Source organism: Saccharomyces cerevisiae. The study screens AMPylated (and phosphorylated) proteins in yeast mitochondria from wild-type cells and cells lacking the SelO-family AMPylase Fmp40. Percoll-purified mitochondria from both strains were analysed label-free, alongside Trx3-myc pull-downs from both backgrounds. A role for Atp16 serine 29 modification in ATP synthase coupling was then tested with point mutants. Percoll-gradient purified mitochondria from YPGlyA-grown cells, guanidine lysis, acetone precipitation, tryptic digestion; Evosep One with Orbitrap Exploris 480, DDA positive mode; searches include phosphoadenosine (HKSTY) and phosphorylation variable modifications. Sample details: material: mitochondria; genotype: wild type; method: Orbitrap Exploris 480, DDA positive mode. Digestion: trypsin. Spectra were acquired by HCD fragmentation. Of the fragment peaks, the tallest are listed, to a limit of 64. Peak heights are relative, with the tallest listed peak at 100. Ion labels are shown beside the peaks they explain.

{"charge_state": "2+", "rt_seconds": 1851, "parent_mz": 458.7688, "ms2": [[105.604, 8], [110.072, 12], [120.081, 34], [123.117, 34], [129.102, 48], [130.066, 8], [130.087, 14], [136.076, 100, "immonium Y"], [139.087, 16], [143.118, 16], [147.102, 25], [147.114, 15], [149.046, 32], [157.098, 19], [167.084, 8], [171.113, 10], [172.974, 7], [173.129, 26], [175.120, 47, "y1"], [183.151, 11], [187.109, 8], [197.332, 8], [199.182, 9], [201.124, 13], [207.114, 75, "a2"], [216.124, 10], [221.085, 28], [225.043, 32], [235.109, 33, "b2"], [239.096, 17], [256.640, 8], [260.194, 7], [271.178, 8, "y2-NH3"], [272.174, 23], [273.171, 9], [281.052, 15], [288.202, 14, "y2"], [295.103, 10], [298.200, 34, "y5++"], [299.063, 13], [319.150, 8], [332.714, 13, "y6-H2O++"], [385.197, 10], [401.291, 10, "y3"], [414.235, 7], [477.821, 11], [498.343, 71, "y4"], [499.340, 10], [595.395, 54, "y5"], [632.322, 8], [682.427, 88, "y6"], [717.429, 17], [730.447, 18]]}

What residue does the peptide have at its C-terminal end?
Arginine (R)

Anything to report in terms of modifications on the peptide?
No.

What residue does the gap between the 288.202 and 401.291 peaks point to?
Between the peaks lies a gap of 113.089, matching leucine or isoleucine (L/I), for which the residue mass is 113.084.

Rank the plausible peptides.
AYSPPIIR (prob. 99%)

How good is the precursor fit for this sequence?
The m/z should be 458.7662 in theory, so the error is +5.7 ppm.

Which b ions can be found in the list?
b2.

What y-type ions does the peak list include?
y1, y2, y3, y4, y5 and y6.

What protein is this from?
Tafazzin (TAZ1, Q06510), residues 171 to 178.